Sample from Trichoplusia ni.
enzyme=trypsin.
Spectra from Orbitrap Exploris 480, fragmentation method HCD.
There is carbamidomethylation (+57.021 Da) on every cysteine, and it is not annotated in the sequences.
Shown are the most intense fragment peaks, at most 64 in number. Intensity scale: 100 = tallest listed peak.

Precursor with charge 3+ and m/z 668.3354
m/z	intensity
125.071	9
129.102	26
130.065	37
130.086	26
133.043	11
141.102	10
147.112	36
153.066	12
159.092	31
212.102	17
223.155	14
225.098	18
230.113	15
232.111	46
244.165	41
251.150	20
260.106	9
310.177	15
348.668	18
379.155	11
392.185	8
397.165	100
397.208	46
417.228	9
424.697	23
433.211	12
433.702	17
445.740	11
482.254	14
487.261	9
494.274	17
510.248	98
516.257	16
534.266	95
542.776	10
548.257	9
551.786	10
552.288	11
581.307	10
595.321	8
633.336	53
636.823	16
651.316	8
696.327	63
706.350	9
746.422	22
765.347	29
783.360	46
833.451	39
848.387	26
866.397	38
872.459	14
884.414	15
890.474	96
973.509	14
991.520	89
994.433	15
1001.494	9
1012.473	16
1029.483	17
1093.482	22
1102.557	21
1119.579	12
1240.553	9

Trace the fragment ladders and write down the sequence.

In neutral form, the 3+ precursor at m/z 668.3354 has a mass of 2001.984 Da.

The y ions, taken from the C-terminus, build up from water plus a proton (19.018):
y1 147.112: +128.094 = K
y2 310.177: +163.065 = Y
y3 397.208: +87.031 = S
y4 534.266: +137.058 = H
y5 633.336: +99.070 = V
y6 746.422: +113.086 = L/I
y7 833.451: +87.029 = S
y8 890.474: +57.023 = G
y9 991.520: +101.046 = T
y10 1119.579: +128.059 = Q
Step from the final y ion to the whole peptide (MH+): 883.41 = an unread stretch

b series, read from the N-terminus, beginning at a proton (1.007):
b2 260.106: +259.099 = a gap (could be C(+57.02) + V, or M + Q, in either order)
b3 397.165: +137.059 = H
b4 510.248: +113.083 = L/I
b5 696.327: +186.079 = W
b6 783.360: +87.033 = S
b7 884.414: +101.054 = T
b8 1012.473: +128.059 = Q

Reading, N- to C-terminus: [259.099 Da]HLWSTQTGSLVHSYK (unresolved stretches are given as masses). Mass does not tell L from I, so L stands for either.

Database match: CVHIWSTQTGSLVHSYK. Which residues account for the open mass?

259.099: C[Carbamidomethyl]V, 259.099 by calculation
The peptide's calculated mass is 2001.973 Da.

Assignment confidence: 90%
Fragment annotation: b3 397.165, b4 510.248, y8 890.474, y4 534.266, y9 991.520, b5 696.327, y5 633.336, b6 783.360, a2 232.111, y3 397.208, y7 833.451, b7-H2O 866.397, y1 147.112, imm(W) 159.092, b6-H2O 765.347, y1-NH3 130.086, y1-H2O 129.102, y6 746.422, y10-NH3 1102.557, int(HI) 251.150, b5^2 348.668, int(HS) 225.098, b7-H2O^2 433.702, int(TQ-H2O) 212.102, b8 1012.473, y4-H2O 516.257, y2 310.177, int(TQ) 230.113, b7 884.414, y9-H2O 973.509, int(HI-CO) 223.155, a4 482.254, y10 1119.579, y10-NH3^2+i 552.288, a1 133.043, y8^2 445.740, b3-H2O 379.155, y10-NH3^2 551.786, b9-H2O^2 548.257, b2 260.106, y7^2 417.228, y9-H2O^2 487.261, b6^2 392.185